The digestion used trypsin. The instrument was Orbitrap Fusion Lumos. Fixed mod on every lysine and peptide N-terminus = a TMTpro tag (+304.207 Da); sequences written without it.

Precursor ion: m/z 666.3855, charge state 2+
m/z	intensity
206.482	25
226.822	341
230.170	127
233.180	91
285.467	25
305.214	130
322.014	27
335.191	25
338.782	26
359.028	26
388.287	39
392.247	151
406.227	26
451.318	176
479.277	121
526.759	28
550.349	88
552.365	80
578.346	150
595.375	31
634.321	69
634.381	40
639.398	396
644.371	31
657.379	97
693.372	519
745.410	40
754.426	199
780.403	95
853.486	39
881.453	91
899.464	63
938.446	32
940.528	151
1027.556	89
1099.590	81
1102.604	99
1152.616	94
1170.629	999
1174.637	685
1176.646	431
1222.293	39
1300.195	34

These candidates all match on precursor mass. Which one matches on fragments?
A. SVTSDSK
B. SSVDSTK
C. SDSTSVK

Answer: B

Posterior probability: 99%
What each peak is: y1 451.318 | y2 552.365 | y3 639.398 | y4 754.426 | y5 853.486 | y6 940.528 | b1 392.247 | b2 479.277 | b3 578.346 | b4 693.372 | b5 780.403 | b6 881.453 | a3 550.349 | prec-18^2+ 657.379 | intact tag 305.214